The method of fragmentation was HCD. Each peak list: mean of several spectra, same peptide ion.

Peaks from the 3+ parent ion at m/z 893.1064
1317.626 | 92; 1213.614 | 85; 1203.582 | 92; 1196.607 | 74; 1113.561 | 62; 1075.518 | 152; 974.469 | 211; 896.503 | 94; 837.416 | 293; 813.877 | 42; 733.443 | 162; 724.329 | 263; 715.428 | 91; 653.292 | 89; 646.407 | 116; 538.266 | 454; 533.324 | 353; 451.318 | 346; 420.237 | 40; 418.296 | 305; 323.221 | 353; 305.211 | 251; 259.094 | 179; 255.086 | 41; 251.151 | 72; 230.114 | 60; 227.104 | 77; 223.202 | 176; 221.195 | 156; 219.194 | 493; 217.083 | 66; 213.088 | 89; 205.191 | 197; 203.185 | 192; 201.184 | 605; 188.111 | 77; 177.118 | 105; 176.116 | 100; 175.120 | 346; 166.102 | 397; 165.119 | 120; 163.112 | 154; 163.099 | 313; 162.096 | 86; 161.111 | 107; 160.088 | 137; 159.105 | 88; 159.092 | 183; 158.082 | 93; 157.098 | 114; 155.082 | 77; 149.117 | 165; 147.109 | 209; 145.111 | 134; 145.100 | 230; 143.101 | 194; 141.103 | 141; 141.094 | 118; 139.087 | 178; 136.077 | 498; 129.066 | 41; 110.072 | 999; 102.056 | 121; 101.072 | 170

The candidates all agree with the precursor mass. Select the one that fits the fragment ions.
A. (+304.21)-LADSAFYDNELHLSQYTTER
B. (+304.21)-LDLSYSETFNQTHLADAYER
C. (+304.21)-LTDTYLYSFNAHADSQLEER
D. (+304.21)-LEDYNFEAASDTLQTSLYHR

B.

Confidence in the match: 0.99
Matched peaks: immonium Q = 101.072, immonium E = 102.056, immonium H = 110.072, immonium Y = 136.077, y1 = 175.120, tag ion = 305.211, b1 = 418.296, b2 = 533.324, y4 = 538.266, b3 = 646.407, y5 = 653.292, b4-H2O = 715.428, y6 = 724.329, b4 = 733.443, y7 = 837.416, b5 = 896.503, y8 = 974.469, y9 = 1075.518, y10 = 1203.582, b8 = 1213.614, y11 = 1317.626